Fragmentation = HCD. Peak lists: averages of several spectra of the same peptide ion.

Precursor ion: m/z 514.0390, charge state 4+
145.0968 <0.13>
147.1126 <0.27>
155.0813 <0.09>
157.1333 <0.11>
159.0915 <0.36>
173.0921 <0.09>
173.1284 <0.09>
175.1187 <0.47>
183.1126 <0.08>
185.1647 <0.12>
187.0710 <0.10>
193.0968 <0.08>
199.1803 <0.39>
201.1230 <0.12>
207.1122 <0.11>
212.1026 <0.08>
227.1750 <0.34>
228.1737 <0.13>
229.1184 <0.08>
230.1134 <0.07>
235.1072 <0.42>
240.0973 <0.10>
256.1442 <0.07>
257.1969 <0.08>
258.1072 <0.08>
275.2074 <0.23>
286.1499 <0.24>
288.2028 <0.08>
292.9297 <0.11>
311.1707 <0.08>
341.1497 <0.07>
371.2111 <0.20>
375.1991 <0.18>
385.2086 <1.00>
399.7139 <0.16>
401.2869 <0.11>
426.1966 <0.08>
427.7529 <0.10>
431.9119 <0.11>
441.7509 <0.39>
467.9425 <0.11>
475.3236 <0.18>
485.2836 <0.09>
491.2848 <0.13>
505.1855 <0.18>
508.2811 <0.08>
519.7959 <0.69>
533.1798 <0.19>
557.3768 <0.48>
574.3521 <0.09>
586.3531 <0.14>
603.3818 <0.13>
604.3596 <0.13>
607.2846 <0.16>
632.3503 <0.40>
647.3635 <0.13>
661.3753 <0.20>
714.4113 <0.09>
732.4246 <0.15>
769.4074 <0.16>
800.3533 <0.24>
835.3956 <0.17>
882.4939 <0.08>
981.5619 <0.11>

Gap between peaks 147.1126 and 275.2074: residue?
The residue mass of lysine (K) is 128.0950, which matches the gap of 128.0948.

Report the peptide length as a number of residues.
18 amino acid residues.

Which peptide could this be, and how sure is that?
RTVAGFHLVGPWEQTVKK, secure

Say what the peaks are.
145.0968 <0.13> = unassigned
147.1126 <0.27> = y1
155.0813 <0.09> = int(GP)
157.1333 <0.11> = unassigned
159.0915 <0.36> = Imm-W
173.0921 <0.09> = unassigned
173.1284 <0.09> = int(TV-CO)
175.1187 <0.47> = unassigned
183.1126 <0.08> = int(TV-H2O)
185.1647 <0.12> = unassigned
187.0710 <0.10> = unassigned
193.0968 <0.08> = unassigned
199.1803 <0.39> = unassigned
201.1230 <0.12> = int(TV)
207.1122 <0.11> = unassigned
212.1026 <0.08> = int(QT-H2O)
227.1750 <0.34> = unassigned
228.1737 <0.13> = int(VK)
229.1184 <0.08> = unassigned
230.1134 <0.07> = int(QT)
235.1072 <0.42> = unassigned
240.0973 <0.10> = int(EQ-H2O)
256.1442 <0.07> = unassigned
257.1969 <0.08> = y2-H2O
258.1072 <0.08> = int(EQ)
275.2074 <0.23> = y2
286.1499 <0.24> = unassigned
288.2028 <0.08> = unassigned
292.9297 <0.11> = unassigned
311.1707 <0.08> = unassigned
341.1497 <0.07> = unassigned
371.2111 <0.20> = unassigned
375.1991 <0.18> = int(VAGF)
385.2086 <1.00> = b7²⁺
399.7139 <0.16> = unassigned
401.2869 <0.11> = unassigned
426.1966 <0.08> = unassigned
427.7529 <0.10> = unassigned
431.9119 <0.11> = unassigned
441.7509 <0.39> = b8²⁺
467.9425 <0.11> = unassigned
475.3236 <0.18> = y4
485.2836 <0.09> = b5
491.2848 <0.13> = b9²⁺
505.1855 <0.18> = unassigned
508.2811 <0.08> = y8²⁺
519.7959 <0.69> = b10²⁺
533.1798 <0.19> = unassigned
557.3768 <0.48> = unassigned
574.3521 <0.09> = unassigned
586.3531 <0.14> = y5-NH3
603.3818 <0.13> = y5
604.3596 <0.13> = a6
607.2846 <0.16> = unassigned
632.3503 <0.40> = b6
647.3635 <0.13> = unassigned
661.3753 <0.20> = unassigned
714.4113 <0.09> = y6-H2O
732.4246 <0.15> = y6
769.4074 <0.16> = b7
800.3533 <0.24> = unassigned
835.3956 <0.17> = unassigned
882.4939 <0.08> = b8
981.5619 <0.11> = b9

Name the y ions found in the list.
y1, y2, y4, y5, y6 and y8.